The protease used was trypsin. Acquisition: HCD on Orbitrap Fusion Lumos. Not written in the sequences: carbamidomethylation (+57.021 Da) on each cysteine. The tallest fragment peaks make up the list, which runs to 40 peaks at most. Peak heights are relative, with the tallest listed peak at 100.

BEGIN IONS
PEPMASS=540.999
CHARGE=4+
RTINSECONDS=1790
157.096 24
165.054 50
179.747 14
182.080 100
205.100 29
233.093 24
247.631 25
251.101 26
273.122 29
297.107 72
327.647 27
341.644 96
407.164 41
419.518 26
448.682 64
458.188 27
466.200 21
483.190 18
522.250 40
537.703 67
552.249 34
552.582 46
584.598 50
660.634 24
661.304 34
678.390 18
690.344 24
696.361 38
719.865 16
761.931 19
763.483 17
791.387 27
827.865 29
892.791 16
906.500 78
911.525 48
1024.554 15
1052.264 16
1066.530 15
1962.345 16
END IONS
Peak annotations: y1 = 182.080, y2 = 297.107, b6 = 522.250, b7²⁺ = 341.644, b8²⁺ = 407.164, b10²⁺ = 537.703, b15²⁺ = 827.865, b15³⁺ = 552.249, b16³⁺ = 584.598, b18³⁺ = 660.634, b9-H2O²⁺ = 448.682, internal MT-CO = 205.100, internal MT = 233.093, internal PIVRDP = 678.390, b15³⁺+i = 552.582
Assignment: GRGGGHCMTCPIVRDPIDY
How sure: 90%
Modified residues: only the fixed ones
Share of listed intensity explained: 53%
Backbone bonds with an ion: 8 of 18
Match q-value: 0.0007
Order taken from the database: G1-H6, T9-C10, P11-D15